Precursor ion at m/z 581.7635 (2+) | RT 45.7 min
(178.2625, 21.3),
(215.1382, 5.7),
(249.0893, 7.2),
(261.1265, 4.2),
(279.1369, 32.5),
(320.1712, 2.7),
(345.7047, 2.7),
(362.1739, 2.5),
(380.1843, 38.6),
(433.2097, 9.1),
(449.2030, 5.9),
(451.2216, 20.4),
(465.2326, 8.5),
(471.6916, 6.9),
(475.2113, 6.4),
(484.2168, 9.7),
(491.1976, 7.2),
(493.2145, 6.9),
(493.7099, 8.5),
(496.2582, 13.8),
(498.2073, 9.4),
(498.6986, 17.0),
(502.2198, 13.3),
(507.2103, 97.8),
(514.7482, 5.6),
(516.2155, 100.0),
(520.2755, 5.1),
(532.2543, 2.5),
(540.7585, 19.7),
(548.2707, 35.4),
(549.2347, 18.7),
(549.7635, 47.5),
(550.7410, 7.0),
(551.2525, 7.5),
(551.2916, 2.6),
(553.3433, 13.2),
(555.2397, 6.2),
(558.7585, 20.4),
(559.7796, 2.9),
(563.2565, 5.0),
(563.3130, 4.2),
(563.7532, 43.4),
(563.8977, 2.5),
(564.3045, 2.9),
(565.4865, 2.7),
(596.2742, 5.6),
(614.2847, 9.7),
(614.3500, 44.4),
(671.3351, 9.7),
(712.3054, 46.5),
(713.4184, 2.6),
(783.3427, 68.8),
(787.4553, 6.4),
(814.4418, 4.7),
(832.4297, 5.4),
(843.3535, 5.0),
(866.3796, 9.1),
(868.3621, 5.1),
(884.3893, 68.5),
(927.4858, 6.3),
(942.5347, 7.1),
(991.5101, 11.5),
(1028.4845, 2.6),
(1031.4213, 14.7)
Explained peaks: 215.1382 is y2-CH4SO, 249.0893 is internal-TM(ox), 261.1265 is y2-H2O, 279.1369 is y2, 320.1712 is b2, 362.1739 is y3-H2O, 380.1843 is y3, 433.2097 is y4-H2O, 451.2216 is y4, 507.2103 is b8-H2O 2+, 516.2155 is b8 2+, 549.7635 is prec-CH4SO 2+, 596.2742 is y5-H2O, 614.2847 is y5, 712.3054 is b5, 783.3427 is b6, 843.3535 is y7, 866.3796 is b7-H2O, 884.3893 is b7, 1031.4213 is b8
Sequence: YRNDYATM(ox)L
Reliability: almost certain
Elemental formula: C50H75N13O17S
Monoisotopic mass: 1161.5125 Da
Intensity explained: 57%
Bonds covered: 6 of 8
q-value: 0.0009
Organism: Homo sapiens
Measured neutral mass: 1161.512 Da
Order not shown by the fragments: Y1-R2, N3-D4

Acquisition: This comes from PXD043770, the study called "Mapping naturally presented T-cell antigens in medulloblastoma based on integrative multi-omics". The analysed material came from Homo sapiens. Sample conditions: material: brain tumor tissue; clinical group: medulloblastoma; extract: HLA class I immunoprecipitation (W6/32). Protease: none. Recorded with CID fragmentation (instrument: Orbitrap Fusion Lumos).